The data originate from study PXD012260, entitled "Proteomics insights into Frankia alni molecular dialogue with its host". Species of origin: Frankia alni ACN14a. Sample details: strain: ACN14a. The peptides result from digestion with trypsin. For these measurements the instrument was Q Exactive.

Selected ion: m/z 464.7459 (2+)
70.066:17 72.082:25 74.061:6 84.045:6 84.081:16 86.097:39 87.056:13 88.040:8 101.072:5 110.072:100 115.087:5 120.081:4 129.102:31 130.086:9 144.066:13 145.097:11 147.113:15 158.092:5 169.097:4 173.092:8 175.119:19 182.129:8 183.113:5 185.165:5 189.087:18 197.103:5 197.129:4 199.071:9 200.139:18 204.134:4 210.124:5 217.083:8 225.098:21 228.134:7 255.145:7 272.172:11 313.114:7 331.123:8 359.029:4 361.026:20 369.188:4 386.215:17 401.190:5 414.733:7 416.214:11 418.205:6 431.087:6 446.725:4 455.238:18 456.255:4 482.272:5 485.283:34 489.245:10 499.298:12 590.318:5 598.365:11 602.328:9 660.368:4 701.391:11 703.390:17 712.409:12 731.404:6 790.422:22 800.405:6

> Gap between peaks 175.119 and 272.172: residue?
A gap of 97.053 fits proline (P), residue mass 97.053.

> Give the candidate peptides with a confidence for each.
DTNLVNPR, 0.99

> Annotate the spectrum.
mz,ion
70.066,imm P
72.082,imm V
74.061,imm T
86.097,imm L/I
87.056,imm N
88.040,a_1
158.092,y_1-NH3
175.119,y_1
189.087,a_2
199.071,b_2-H2O
217.083,b_2
255.145,y_2-NH3
272.172,y_2
313.114,b_3-H2O
331.123,b_3
369.188,y_3-NH3
386.215,y_3
485.283,y_4
598.365,y_5
712.409,y_6

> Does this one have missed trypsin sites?
None.

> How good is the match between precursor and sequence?
By calculation the m/z is 464.7460, which means an error of -0.2 ppm.

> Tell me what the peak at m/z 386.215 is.
m/z 386.215 is assigned as y_3, that is, the last 3 residues (NPR), charge 1+.